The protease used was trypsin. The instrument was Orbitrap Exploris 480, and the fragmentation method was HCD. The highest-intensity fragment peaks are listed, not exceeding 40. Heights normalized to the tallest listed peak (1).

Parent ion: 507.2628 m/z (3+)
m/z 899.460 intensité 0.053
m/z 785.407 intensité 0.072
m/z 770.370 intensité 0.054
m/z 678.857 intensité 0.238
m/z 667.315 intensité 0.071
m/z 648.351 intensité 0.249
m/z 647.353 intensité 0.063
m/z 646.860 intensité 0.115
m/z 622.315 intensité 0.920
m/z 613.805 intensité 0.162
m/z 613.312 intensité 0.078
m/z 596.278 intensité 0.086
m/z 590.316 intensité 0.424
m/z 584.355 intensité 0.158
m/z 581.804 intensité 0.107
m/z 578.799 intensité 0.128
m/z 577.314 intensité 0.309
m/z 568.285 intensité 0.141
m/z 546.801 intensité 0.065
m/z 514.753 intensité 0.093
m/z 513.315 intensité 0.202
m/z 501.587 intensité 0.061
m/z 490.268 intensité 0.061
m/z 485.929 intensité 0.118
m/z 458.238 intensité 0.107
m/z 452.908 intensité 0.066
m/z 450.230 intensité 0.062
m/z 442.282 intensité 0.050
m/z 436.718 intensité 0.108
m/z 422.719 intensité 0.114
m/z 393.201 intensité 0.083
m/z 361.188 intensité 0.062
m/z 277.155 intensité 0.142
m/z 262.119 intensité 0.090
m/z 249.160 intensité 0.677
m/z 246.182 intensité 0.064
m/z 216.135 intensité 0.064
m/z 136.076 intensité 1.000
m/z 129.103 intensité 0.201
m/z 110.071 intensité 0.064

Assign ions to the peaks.
- y5, 577.314
- y6 +A, 648.351
- y7 +H, 785.407
- y8 +N, 899.460
- y8(2+), 450.230
- y9(2+) +E, 514.753
- y10(2+) +K, 578.799
- y11(2+) +S, 622.315
- y12(2+) +L, 678.857
- y12(3+), 452.908
- b2 +YL, 277.155
- b7(2+), 436.718
- y5-CH4SO, 513.315
- y6-CH4SO, 584.355
- y10-CH4SO(2+), 546.801
- y11-CH4SO(2+), 590.316
- y11-H2O(2+), 613.312
- y11-NH3(2+), 613.805
- y12-CH4SO(2+), 646.860
- a2, 249.160
- precursor-CH4SO(3+), 485.929
- precursor-NH3(3+), 501.587
- int. SK, 216.135
- Imm-H, 110.071
- Imm-Y, 136.076

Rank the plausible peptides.
YLSKENHAALM[Oxidation]AR (near certain)